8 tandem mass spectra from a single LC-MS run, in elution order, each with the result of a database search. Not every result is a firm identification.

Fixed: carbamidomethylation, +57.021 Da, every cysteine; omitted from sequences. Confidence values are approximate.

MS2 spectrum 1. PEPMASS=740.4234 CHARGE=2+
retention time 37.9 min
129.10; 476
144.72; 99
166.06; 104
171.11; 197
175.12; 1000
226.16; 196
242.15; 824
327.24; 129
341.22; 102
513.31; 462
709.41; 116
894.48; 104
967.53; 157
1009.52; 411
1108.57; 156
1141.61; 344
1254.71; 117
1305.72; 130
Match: IGALVDANGRPQLR - 0.90
Error: +0.3 ppm
Bonds covered: 4 of 13
Measured neutral mass: 1478.832 Da
Annotation: 171.11: b2 | 175.12: y1 | 242.15: b3 | 341.22: int(GALV) | 513.31: y4 | 709.41: y6-NH3 | 894.48: y8-NH3 | 967.53: b10 | 1009.52: y9-NH3 | 1108.57: y10-NH3 | 1305.72: b13

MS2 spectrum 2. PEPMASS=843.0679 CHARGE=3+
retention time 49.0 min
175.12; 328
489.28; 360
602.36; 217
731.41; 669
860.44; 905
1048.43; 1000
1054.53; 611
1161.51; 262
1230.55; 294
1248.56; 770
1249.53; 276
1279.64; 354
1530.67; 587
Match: DEVNDRFGDLSPQGHEEIAAATR - 0.90
Error: +3.3 ppm
Bonds covered: 10 of 22
Measured neutral mass: 2526.182 Da
Annotation: 175.12: y1 | 489.28: y5 | 602.36: y6 | 731.41: y7 | 860.44: y8 | 1048.43: b9 | 1054.53: y10 | 1161.51: b10 | 1230.55: b11-H2O | 1248.56: b11 | 1279.64: y12 | 1530.67: b14

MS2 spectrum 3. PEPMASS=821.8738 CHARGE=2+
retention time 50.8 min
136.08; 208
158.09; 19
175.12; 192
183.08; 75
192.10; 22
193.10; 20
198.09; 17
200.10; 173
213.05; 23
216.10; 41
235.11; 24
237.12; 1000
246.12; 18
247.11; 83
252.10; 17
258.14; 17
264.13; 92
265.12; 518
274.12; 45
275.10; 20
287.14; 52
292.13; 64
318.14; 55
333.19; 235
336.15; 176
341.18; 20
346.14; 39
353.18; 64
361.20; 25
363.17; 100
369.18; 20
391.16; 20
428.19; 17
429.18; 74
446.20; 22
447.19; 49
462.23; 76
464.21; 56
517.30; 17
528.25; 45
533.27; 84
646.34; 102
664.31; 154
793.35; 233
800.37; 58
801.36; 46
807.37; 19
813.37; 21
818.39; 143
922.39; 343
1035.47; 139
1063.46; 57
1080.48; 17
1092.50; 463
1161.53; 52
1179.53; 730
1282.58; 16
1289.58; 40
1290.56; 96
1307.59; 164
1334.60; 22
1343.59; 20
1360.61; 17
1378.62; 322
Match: TYAQSGLEEMAEGTR - 0.99
Error: +1.6 ppm
Bonds covered: 12 of 14
Measured neutral mass: 1641.733 Da
Annotation: 136.08: imm Y | 158.09: y1-NH3 | 175.12: y1 | 198.09: int(QS-H2O) | 200.10: int(AQ) | 216.10: int(QS) | 235.11: int(YA) | 237.12: a2 | 247.11: b2-H2O | 258.14: int(SGL) | 265.12: b2 | 287.14: int(AQS) | 318.14: b3-H2O | 333.19: y3 | 336.15: b3 | 363.17: int(YAQ) | 446.20: b4-H2O | 447.19: b4-NH3 | 462.23: y4 | 464.21: b4 | 533.27: y5 | 664.31: y6 | 793.35: y7 | 922.39: y8 | 1035.47: y9 | 1092.50: y10 | 1161.53: y11-H2O | 1179.53: y11 | 1289.58: y12-H2O | 1290.56: y12-NH3 | 1307.59: y12 | 1360.61: y13-H2O | 1378.62: y13

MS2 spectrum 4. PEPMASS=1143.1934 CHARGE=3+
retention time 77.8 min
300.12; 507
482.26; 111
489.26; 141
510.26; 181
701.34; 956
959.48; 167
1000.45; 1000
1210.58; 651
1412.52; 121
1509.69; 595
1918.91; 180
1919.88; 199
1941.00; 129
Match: VRGDTIETSWQDSEVSGAPSDPLPSDPDWAGR - 0.60
Measured neutral mass: 3426.558 Da
Annotation: 300.12: int(PSD) | 489.26: y4 | 510.26: int(PSDPL) | 701.34: y6 | 959.48: b9 | 1000.45: y9 | 1210.58: y11 | 1509.69: y14

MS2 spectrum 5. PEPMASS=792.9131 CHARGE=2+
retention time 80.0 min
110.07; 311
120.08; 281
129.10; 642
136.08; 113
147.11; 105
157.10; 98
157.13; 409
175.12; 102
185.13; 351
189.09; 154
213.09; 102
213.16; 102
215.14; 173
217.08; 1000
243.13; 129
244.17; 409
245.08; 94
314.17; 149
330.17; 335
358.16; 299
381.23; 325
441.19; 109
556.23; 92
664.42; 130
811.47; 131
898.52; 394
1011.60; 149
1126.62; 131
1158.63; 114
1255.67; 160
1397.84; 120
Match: SELEDLSFAVLHPK - 0.90
Error: -5.0 ppm
Bonds covered: 9 of 13
Measured neutral mass: 1583.812 Da
Annotation: 110.07: imm H | 120.08: imm F | 129.10: y1-H2O | 147.11: y1 | 189.09: a2 | 213.16: int(VL) | 215.14: int(EL-CO) | 217.08: b2 | 243.13: int(EL) | 244.17: y2 | 245.08: int(ED) | 330.17: b3 | 358.16: int(LED) | 381.23: y3 | 441.19: b4-H2O | 556.23: b5-H2O | 664.42: y6 | 898.52: y8 | 1011.60: y9 | 1126.62: y10 | 1255.67: y11

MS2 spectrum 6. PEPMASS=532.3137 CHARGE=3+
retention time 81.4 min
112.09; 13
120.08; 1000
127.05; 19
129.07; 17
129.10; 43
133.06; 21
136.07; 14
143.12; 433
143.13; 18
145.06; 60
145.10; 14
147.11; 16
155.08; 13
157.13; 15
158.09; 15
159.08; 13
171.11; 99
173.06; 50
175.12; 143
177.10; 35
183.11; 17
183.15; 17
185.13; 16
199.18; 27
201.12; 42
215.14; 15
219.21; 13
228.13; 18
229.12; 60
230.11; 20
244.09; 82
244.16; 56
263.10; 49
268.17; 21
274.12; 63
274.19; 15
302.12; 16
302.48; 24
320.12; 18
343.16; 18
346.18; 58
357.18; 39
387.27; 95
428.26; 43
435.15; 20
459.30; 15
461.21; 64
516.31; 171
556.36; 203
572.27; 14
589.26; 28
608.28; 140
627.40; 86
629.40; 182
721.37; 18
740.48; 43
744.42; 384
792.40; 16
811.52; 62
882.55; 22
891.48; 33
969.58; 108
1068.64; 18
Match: GILDQVSAALAPGVRK - 0.99
Error: -0.6 ppm
Bonds covered: 10 of 15
Measured neutral mass: 1593.919 Da
Annotation: 112.09: imm R-NH3 | 129.10: y1-H2O | 143.12: a2 | 147.11: y1 | 171.11: b2 | 230.11: int(SAA) | 343.16: int(DQV) | 357.18: int(LDQ) | 459.30: y4 | 556.36: y5 | 627.40: y6 | 740.48: y7 | 811.52: y8 | 882.55: y9 | 969.58: y10 | 1068.64: y11

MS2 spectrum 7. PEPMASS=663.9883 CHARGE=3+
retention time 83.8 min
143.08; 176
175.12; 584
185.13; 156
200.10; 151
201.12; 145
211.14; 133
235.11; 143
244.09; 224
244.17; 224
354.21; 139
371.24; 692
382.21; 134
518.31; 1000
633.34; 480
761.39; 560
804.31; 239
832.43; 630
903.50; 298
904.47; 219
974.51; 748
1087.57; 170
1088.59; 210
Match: GADTDDSAAVIAAAQDFPVR - 0.99
Error: -0.4 ppm
Bonds covered: 9 of 19
Measured neutral mass: 1988.943 Da
Annotation: 143.08: int(AA) | 175.12: y1 | 185.13: int(IA) | 200.10: int(AQ) | 244.09: b3 | 354.21: y3-NH3 | 371.24: y3 | 518.31: y4 | 633.34: y5 | 761.39: y6 | 804.31: b9 | 832.43: y7 | 974.51: y9

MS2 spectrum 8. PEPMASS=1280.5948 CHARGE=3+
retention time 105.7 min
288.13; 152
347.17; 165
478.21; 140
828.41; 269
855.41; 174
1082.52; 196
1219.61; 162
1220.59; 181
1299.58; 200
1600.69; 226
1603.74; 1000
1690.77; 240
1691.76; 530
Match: LGDSGLRDPDM[Oxidation]QWDFWTLSPESAHQVTYLMGDR - 0.60
Measured neutral mass: 3838.763 Da
Annotation: 288.13: int(WT) | 347.17: y3 | 478.21: y4 | 855.41: y7 | 1082.52: y9 | 1219.61: y10 | 1603.74: y14 | 1690.77: y15

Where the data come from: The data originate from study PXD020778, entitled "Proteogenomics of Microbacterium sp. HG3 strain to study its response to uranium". Sample origin: Microbacterium sp. Sample conditions: strain: HG3. Proteins were proteolysed with trypsin. Data acquired on Q Exactive HF.